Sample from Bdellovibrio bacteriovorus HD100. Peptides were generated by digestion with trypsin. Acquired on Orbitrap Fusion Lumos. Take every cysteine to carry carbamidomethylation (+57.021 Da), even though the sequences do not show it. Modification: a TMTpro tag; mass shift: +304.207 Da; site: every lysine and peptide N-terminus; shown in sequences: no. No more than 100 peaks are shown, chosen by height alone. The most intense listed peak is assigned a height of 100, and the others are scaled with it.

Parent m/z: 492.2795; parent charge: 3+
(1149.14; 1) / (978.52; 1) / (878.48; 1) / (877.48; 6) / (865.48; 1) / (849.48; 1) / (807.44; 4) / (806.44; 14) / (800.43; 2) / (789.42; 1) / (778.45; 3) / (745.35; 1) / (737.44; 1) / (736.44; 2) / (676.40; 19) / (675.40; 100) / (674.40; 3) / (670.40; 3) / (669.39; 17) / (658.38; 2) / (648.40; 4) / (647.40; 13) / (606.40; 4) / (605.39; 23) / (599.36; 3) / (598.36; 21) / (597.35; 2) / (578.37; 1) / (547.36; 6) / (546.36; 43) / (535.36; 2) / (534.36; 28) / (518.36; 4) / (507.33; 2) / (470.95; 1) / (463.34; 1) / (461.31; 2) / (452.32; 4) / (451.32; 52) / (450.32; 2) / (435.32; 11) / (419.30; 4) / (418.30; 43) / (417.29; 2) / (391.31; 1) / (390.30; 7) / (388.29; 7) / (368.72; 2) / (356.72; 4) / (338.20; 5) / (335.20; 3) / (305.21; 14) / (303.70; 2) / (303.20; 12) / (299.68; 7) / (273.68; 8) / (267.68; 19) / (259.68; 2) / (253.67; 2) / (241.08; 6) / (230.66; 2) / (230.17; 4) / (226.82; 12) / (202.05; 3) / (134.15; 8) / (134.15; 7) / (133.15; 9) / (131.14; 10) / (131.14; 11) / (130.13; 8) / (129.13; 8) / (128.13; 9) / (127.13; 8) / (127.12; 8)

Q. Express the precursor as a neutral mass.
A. 1473.817 Da, i.e. (m/z − 1.00728) × 3.

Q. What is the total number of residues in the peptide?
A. It contains 7 residues.

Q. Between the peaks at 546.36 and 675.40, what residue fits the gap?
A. A gap of 129.04 fits glutamate (E), residue mass 129.04.

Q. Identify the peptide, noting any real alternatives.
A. LQEMAM[Oxidation]K - very high, 99%

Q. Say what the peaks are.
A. 675.40 (b3) | 451.32 (y1) | 546.36 (b2) | 418.30 (b1) | 534.36 (y2-CH4SO) | 605.39 (y3-CH4SO) | 598.36 (y2) | 267.68 (y2-CH4SO++) | 676.40 (b3 13C) | 669.39 (y3) | 305.21 (intact tag) | 806.44 (b4) | 647.40 (a3) | 303.20 (y3-CH4SO++) | 131.14 (reporter ion) | 131.14 (reporter ion) | 128.13 (reporter ion) | 133.15 (reporter ion) | 130.13 (reporter ion) | 127.13 (reporter ion) | 127.12 (reporter ion) | 129.13 (reporter ion) | 134.15 (reporter ion) | 390.30 (a1) | 299.68 (y2++) | 134.15 (reporter ion) | 877.48 (b5) | 547.36 (b2 13C) | 419.30 (b1 13C) | 606.40 (y3-CH4SO 13C) | 452.32 (y1 13C) | 648.40 (a3 13C) | 518.36 (a2) | 807.44 (b4 13C) | 335.20 (y3++) | 778.45 (a4) | 670.40 (y3 13C) | 599.36 (y2 13C) | 736.44 (y4-CH4SO) | 535.36 (y2-CH4SO 13C) | 658.38 (b3-NH3) | 303.70 (y3-CH4SO++ 13C) | 800.43 (y4) | 789.42 (b4-NH3) | 391.31 (a1 13C) | 470.95 (parent-CH4SO+++) | 878.48 (b5 13C) | 849.48 (a5) | 865.48 (y5-CH4SO) | 737.44 (y4-CH4SO 13C)